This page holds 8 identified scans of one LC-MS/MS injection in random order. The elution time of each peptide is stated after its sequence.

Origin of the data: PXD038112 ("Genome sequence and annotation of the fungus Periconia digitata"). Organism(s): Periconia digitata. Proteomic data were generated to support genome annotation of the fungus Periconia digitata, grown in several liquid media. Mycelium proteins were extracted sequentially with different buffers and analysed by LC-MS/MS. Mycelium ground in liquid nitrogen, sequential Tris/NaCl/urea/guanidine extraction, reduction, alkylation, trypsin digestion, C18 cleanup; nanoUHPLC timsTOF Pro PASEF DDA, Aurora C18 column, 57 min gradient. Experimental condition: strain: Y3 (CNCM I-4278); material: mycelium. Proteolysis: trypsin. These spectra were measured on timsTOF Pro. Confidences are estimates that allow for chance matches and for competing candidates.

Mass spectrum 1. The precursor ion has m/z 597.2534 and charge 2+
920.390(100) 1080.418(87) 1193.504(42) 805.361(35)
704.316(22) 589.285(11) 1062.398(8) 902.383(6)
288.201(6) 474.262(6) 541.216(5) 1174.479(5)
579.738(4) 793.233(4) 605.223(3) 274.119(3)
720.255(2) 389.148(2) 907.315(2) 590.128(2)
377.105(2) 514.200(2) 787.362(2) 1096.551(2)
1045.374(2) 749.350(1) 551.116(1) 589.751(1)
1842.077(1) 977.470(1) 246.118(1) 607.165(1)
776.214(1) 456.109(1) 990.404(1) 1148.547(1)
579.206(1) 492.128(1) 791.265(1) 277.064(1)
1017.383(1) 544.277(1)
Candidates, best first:
* IC[+57.0215]DTDDADLR | 0.99
Fragment assignments:
920.390(100) [y8] 1080.418(87) [y9] 1193.504(42) [precursor] 805.361(35) [y7]
704.316(22) [y6] 589.285(11) [y5] 1062.398(8) [y9-H2O] 902.383(6) [y8-H2O]
288.201(6) [y2] 474.262(6) [y4] 541.216(5) [?] 1174.479(5) [?]
579.738(4) [?] 793.233(4) [?] 605.223(3) [b5] 274.119(3) [b2]
720.255(2) [b6] 389.148(2) [b3] 907.315(2) [?] 590.128(2) [?]
377.105(2) [?] 514.200(2) [?] 787.362(2) [y7-H2O] 1096.551(2) [?]
1045.374(2) [?] 749.350(1) [?] 551.116(1) [?] 589.751(1) [?]
1842.077(1) [?] 977.470(1) [?] 246.118(1) [?] 607.165(1) [?]
776.214(1) [?] 456.109(1) [?] 990.404(1) [?] 1148.547(1) [?]
579.206(1) [?] 492.128(1) [?] 791.265(1) [?] 277.064(1) [?]
1017.383(1) [?] 544.277(1) [?]
Eluted at 13.2 min

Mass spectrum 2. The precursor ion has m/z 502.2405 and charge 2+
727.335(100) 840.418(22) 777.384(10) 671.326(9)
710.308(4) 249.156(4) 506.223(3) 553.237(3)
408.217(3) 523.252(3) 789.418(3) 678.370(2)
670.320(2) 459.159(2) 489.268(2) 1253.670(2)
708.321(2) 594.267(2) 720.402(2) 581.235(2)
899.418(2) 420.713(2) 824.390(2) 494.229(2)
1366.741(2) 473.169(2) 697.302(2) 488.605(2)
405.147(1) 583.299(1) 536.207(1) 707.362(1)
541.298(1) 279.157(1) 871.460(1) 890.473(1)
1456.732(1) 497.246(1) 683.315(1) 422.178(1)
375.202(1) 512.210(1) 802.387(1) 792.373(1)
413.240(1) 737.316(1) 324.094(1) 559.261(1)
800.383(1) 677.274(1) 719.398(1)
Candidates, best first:
* YIGFDNFK | 0.99
Fragment assignments:
727.335(100) [y6] 840.418(22) [y7] 777.384(10) [?] 671.326(9) [?]
710.308(4) [b6] 249.156(4) [a2] 506.223(3) [y4-NH3] 553.237(3) [?]
408.217(3) [y3] 523.252(3) [y4] 789.418(3) [?] 678.370(2) [?]
670.320(2) [y5] 459.159(2) [?] 489.268(2) [?] 1253.670(2) [?]
708.321(2) [?] 594.267(2) [?] 720.402(2) [?] 581.235(2) [?]
899.418(2) [?] 420.713(2) [y7²⁺] 824.390(2) [?] 494.229(2) [?]
1366.741(2) [?] 473.169(2) [?] 697.302(2) [?] 488.605(2) [?]
405.147(1) [?] 583.299(1) [?] 536.207(1) [?] 707.362(1) [?]
541.298(1) [?] 279.157(1) [?] 871.460(1) [?] 890.473(1) [?]
1456.732(1) [?] 497.246(1) [?] 683.315(1) [?] 422.178(1) [?]
375.202(1) [?] 512.210(1) [?] 802.387(1) [?] 792.373(1) [?]
413.240(1) [?] 737.316(1) [?] 324.094(1) [?] 559.261(1) [?]
800.383(1) [?] 677.274(1) [?] 719.398(1) [?]
Eluted at 28.3 min

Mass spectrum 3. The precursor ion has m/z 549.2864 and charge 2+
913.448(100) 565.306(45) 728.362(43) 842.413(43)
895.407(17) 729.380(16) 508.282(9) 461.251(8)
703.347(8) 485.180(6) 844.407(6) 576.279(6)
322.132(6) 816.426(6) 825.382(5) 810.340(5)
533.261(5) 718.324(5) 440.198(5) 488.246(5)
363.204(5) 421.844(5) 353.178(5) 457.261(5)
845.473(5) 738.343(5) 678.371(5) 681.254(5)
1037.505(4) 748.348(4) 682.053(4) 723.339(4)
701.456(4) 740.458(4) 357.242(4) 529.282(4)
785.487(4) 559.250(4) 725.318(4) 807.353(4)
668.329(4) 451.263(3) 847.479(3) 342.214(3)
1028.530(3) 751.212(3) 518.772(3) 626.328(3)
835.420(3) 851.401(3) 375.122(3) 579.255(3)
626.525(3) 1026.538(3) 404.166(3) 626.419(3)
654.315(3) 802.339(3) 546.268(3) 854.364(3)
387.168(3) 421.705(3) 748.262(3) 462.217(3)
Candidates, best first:
* ALANYGGIYR | 0.99
Fragment assignments:
913.448(100) [y8] 565.306(45) [y5] 728.362(43) [y6] 842.413(43) [y7]
895.407(17) [?] 729.380(16) [?] 508.282(9) [y4] 461.251(8) [?]
703.347(8) [?] 485.180(6) [?] 844.407(6) [?] 576.279(6) [?]
322.132(6) [?] 816.426(6) [?] 825.382(5) [y7-NH3] 810.340(5) [?]
533.261(5) [b5] 718.324(5) [?] 440.198(5) [?] 488.246(5) [?]
363.204(5) [?] 421.844(5) [?] 353.178(5) [b4-NH3] 457.261(5) [?]
845.473(5) [?] 738.343(5) [?] 678.371(5) [?] 681.254(5) [?]
1037.505(4) [?] 748.348(4) [?] 682.053(4) [?] 723.339(4) [?]
701.456(4) [?] 740.458(4) [?] 357.242(4) [?] 529.282(4) [?]
785.487(4) [?] 559.250(4) [?] 725.318(4) [?] 807.353(4) [?]
668.329(4) [?] 451.263(3) [y3] 847.479(3) [?] 342.214(3) [?]
1028.530(3) [?] 751.212(3) [?] 518.772(3) [?] 626.328(3) [?]
835.420(3) [?] 851.401(3) [?] 375.122(3) [?] 579.255(3) [?]
626.525(3) [?] 1026.538(3) [y9] 404.166(3) [?] 626.419(3) [?]
654.315(3) [?] 802.339(3) [?] 546.268(3) [?] 854.364(3) [?]
387.168(3) [?] 421.705(3) [y7²⁺] 748.262(3) [?] 462.217(3) [?]
Eluted at 20.3 min

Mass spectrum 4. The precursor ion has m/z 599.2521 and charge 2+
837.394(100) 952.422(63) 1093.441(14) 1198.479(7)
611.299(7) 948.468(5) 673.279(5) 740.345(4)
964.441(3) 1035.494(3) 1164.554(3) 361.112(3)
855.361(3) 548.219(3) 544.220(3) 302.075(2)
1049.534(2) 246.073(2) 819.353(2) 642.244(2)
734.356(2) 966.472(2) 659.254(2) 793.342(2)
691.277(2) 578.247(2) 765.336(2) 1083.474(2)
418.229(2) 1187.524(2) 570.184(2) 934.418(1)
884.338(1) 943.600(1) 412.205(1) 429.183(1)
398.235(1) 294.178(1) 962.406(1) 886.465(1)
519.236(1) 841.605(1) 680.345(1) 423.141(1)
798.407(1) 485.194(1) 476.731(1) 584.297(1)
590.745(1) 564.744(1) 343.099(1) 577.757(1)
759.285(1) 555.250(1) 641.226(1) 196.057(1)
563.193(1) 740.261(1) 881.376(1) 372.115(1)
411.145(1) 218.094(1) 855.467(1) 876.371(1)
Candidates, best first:
* NMDPESTEFK | 0.99
Fragment assignments:
837.394(100) [y7] 952.422(63) [y8] 1093.441(14) [?] 1198.479(7) [?]
611.299(7) [y5] 948.468(5) [?] 673.279(5) [?] 740.345(4) [y6]
964.441(3) [?] 1035.494(3) [?] 1164.554(3) [?] 361.112(3) [b3]
855.361(3) [?] 548.219(3) [?] 544.220(3) [internal PESTE] 302.075(2) [?]
1049.534(2) [?] 246.073(2) [?] 819.353(2) [?] 642.244(2) [?]
734.356(2) [?] 966.472(2) [?] 659.254(2) [?] 793.342(2) [?]
691.277(2) [?] 578.247(2) [?] 765.336(2) [?] 1083.474(2) [y9]
418.229(2) [?] 1187.524(2) [?] 570.184(2) [b5-NH3] 934.418(1) [y8-H2O]
884.338(1) [?] 943.600(1) [?] 412.205(1) [?] 429.183(1) [?]
398.235(1) [?] 294.178(1) [y2] 962.406(1) [?] 886.465(1) [?]
519.236(1) [?] 841.605(1) [?] 680.345(1) [?] 423.141(1) [?]
798.407(1) [?] 485.194(1) [?] 476.731(1) [?] 584.297(1) [?]
590.745(1) [precursor-NH3²⁺] 564.744(1) [?] 343.099(1) [b3-H2O] 577.757(1) [?]
759.285(1) [?] 555.250(1) [?] 641.226(1) [?] 196.057(1) [?]
563.193(1) [?] 740.261(1) [?] 881.376(1) [?] 372.115(1) [?]
411.145(1) [?] 218.094(1) [a2] 855.467(1) [?] 876.371(1) [?]
Eluted at 16.5 min

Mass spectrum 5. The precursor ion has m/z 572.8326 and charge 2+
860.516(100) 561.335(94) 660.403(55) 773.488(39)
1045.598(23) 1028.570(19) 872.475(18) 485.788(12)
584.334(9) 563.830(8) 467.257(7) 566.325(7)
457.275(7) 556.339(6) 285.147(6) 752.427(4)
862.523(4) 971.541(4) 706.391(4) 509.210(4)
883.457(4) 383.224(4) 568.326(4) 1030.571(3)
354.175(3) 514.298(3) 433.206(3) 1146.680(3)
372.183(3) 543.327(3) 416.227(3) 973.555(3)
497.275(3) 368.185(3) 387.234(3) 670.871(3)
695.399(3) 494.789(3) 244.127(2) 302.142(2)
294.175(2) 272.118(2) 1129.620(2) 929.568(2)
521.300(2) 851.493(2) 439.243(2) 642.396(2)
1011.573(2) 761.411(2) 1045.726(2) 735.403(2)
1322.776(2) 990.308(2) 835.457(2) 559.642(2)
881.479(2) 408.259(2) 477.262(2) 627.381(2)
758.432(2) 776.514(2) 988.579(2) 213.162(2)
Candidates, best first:
* VGQSIVPGIFK | 0.99
Fragment assignments:
860.516(100) [y8] 561.335(94) [y5] 660.403(55) [y6] 773.488(39) [y7]
1045.598(23) [y10] 1028.570(19) [y10-NH3] 872.475(18) [?] 485.788(12) [y9-H2O²⁺]
584.334(9) [b6] 563.830(8) [precursor-H2O²⁺] 467.257(7) [b5-H2O] 566.325(7) [b6-H2O]
457.275(7) [?] 556.339(6) [a6] 285.147(6) [?] 752.427(4) [?]
862.523(4) [?] 971.541(4) [y9-NH3] 706.391(4) [?] 509.210(4) [?]
883.457(4) [?] 383.224(4) [?] 568.326(4) [?] 1030.571(3) [?]
354.175(3) [b4-H2O] 514.298(3) [y10-H2O²⁺] 433.206(3) [?] 1146.680(3) [?]
372.183(3) [b4] 543.327(3) [?] 416.227(3) [?] 973.555(3) [?]
497.275(3) [?] 368.185(3) [?] 387.234(3) [?] 670.871(3) [?]
695.399(3) [?] 494.789(3) [y9²⁺] 244.127(2) [?] 302.142(2) [?]
294.175(2) [y2] 272.118(2) [?] 1129.620(2) [?] 929.568(2) [?]
521.300(2) [?] 851.493(2) [b9] 439.243(2) [?] 642.396(2) [?]
1011.573(2) [?] 761.411(2) [?] 1045.726(2) [?] 735.403(2) [?]
1322.776(2) [?] 990.308(2) [?] 835.457(2) [?] 559.642(2) [?]
881.479(2) [?] 408.259(2) [?] 477.262(2) [?] 627.381(2) [?]
758.432(2) [?] 776.514(2) [?] 988.579(2) [y9] 213.162(2) [?]
Eluted at 31.4 min

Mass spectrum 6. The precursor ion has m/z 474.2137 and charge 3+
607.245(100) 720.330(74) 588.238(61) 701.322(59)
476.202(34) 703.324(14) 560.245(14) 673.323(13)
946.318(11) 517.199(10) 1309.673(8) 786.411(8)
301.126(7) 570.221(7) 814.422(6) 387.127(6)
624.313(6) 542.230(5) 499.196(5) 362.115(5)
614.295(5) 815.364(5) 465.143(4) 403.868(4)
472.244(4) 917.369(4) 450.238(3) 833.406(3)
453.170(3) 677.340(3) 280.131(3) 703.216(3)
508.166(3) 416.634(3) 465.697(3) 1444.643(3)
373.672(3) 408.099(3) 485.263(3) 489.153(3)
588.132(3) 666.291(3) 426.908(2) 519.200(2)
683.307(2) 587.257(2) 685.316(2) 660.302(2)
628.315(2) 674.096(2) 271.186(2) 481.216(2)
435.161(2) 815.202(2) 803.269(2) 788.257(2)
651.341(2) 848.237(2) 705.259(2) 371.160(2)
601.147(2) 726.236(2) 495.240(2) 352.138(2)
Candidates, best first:
* YHSEAILMDDAR | 0.99
Fragment assignments:
607.245(100) [y5] 720.330(74) [y6] 588.238(61) [b5] 701.322(59) [b6]
476.202(34) [y4] 703.324(14) [?] 560.245(14) [a5] 673.323(13) [a6]
946.318(11) [?] 517.199(10) [b4] 1309.673(8) [?] 786.411(8) [?]
301.126(7) [b2] 570.221(7) [b5-H2O] 814.422(6) [?] 387.127(6) [?]
624.313(6) [?] 542.230(5) [?] 499.196(5) [b4-H2O] 362.115(5) [?]
614.295(5) [?] 815.364(5) [?] 465.143(4) [?] 403.868(4) [?]
472.244(4) [?] 917.369(4) [?] 450.238(3) [?] 833.406(3) [y7]
453.170(3) [?] 677.340(3) [?] 280.131(3) [?] 703.216(3) [?]
508.166(3) [?] 416.634(3) [?] 465.697(3) [?] 1444.643(3) [?]
373.672(3) [?] 408.099(3) [?] 485.263(3) [?] 489.153(3) [?]
588.132(3) [?] 666.291(3) [?] 426.908(2) [?] 519.200(2) [?]
683.307(2) [b6-H2O] 587.257(2) [?] 685.316(2) [?] 660.302(2) [?]
628.315(2) [?] 674.096(2) [?] 271.186(2) [?] 481.216(2) [?]
435.161(2) [?] 815.202(2) [?] 803.269(2) [?] 788.257(2) [?]
651.341(2) [?] 848.237(2) [?] 705.259(2) [?] 371.160(2) [?]
601.147(2) [?] 726.236(2) [?] 495.240(2) [?] 352.138(2) [?]
Eluted at 17.6 min

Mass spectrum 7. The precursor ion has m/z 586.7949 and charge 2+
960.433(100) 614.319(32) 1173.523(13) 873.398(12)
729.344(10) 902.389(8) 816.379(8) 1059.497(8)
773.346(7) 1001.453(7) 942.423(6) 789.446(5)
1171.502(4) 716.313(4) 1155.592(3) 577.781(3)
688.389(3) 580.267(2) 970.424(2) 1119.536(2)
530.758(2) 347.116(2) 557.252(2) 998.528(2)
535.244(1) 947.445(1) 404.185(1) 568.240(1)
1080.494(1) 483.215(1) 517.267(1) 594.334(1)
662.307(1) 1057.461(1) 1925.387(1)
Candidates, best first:
* LVSGSDPLDNR | 0.99
Fragment assignments:
960.433(100) [y9] 614.319(32) [y5] 1173.523(13) [?] 873.398(12) [y8]
729.344(10) [y6] 902.389(8) [?] 816.379(8) [y7] 1059.497(8) [y10]
773.346(7) [?] 1001.453(7) [?] 942.423(6) [y9-H2O] 789.446(5) [?]
1171.502(4) [?] 716.313(4) [?] 1155.592(3) [?] 577.781(3) [precursor-H2O²⁺]
688.389(3) [?] 580.267(2) [?] 970.424(2) [?] 1119.536(2) [?]
530.758(2) [?] 347.116(2) [internal SGSD] 557.252(2) [?] 998.528(2) [?]
535.244(1) [?] 947.445(1) [?] 404.185(1) [y3] 568.240(1) [?]
1080.494(1) [?] 483.215(1) [?] 517.267(1) [y4] 594.334(1) [?]
662.307(1) [?] 1057.461(1) [?] 1925.387(1) [?]
Eluted at 17.4 min

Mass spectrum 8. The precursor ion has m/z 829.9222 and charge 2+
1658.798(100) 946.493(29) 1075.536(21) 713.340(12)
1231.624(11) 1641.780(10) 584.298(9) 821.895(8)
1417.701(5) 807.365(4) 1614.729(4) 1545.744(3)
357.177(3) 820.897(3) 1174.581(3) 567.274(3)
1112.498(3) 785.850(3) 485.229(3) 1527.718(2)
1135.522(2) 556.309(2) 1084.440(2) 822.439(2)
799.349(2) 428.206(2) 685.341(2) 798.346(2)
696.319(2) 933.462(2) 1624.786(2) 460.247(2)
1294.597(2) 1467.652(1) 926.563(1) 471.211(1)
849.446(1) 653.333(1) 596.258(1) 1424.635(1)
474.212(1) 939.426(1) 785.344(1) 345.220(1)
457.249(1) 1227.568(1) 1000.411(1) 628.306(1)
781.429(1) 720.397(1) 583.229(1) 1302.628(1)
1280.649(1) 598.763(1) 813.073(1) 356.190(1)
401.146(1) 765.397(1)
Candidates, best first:
* LQDAGVEPEFIDGIR | 0.99
Fragment assignments:
1658.798(100) [?] 946.493(29) [y8] 1075.536(21) [y9] 713.340(12) [b7]
1231.624(11) [y11] 1641.780(10) [?] 584.298(9) [b6] 821.895(8) [?]
1417.701(5) [y13] 807.365(4) [?] 1614.729(4) [?] 1545.744(3) [y14]
357.177(3) [b3] 820.897(3) [precursor-H2O²⁺] 1174.581(3) [y10] 567.274(3) [b6-NH3]
1112.498(3) [?] 785.850(3) [?] 485.229(3) [b5] 1527.718(2) [y14-H2O]
1135.522(2) [?] 556.309(2) [y5-NH3] 1084.440(2) [?] 822.439(2) [?]
799.349(2) [?] 428.206(2) [b4] 685.341(2) [a7] 798.346(2) [?]
696.319(2) [b7-NH3] 933.462(2) [?] 1624.786(2) [?] 460.247(2) [y4]
1294.597(2) [?] 1467.652(1) [?] 926.563(1) [?] 471.211(1) [?]
849.446(1) [y7] 653.333(1) [?] 596.258(1) [?] 1424.635(1) [?]
474.212(1) [?] 939.426(1) [b9] 785.344(1) [?] 345.220(1) [y3]
457.249(1) [?] 1227.568(1) [?] 1000.411(1) [?] 628.306(1) [?]
781.429(1) [?] 720.397(1) [y6] 583.229(1) [?] 1302.628(1) [?]
1280.649(1) [?] 598.763(1) [?] 813.073(1) [?] 356.190(1) [?]
401.146(1) [?] 765.397(1) [?]
Eluted at 32.7 min